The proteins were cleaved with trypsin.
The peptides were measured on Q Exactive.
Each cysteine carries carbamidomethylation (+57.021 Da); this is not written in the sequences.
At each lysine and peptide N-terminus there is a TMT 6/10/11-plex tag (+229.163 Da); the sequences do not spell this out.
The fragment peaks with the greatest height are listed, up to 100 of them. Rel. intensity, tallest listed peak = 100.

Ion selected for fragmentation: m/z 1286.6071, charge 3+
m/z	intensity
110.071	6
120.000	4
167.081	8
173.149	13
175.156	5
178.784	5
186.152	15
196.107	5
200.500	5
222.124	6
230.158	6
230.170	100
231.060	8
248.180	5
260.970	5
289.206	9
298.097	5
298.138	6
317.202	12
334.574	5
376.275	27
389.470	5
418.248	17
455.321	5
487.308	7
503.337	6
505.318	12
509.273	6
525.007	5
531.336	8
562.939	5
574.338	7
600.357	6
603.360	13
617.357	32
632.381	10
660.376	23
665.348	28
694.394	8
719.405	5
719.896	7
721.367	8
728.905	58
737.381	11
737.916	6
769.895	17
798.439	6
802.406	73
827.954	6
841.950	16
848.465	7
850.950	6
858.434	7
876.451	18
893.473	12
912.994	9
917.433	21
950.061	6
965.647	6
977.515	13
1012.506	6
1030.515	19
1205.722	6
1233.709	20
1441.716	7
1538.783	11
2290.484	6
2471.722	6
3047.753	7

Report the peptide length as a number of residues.
It contains 28 residues.

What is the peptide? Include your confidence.
STLESEKPGS[Phospho]PEAAETS[Phospho]PPSNIIDHCEK
Posterior probability: 90%
Next best: STLESEKPGS[Phospho]PEAAET[Phospho]SPPSNIIDHCEK 5%
Same sequence; the site is what is uncertain.

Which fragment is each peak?
ion	m/z
y1	376.275
y2	505.318
y3	665.348
y4	802.406
y5	917.433
y6	1030.515
y10	1441.716
y10^2	721.367
y11	1538.783
y11^2	769.895
b1	317.202
b2	418.248
b3	531.336
b4	660.376
b6	876.451
b7	1233.709
b7^2	617.357
b9^2	694.394
y2-H2O	487.308
y6-H2O	1012.506
b6-H2O	858.434
b10-H3PO4^2	728.905
b12-H3PO4^2	841.950
b14-H3PO4^2	912.994
b15-H3PO4^2	977.515
a1	289.206
a3	503.337
a4	632.381
internal-HC	298.097
internal-PEA	298.138
internal-PPSNI	509.273
internal-SEK	574.338
Imm-H	110.071
whole tag	230.170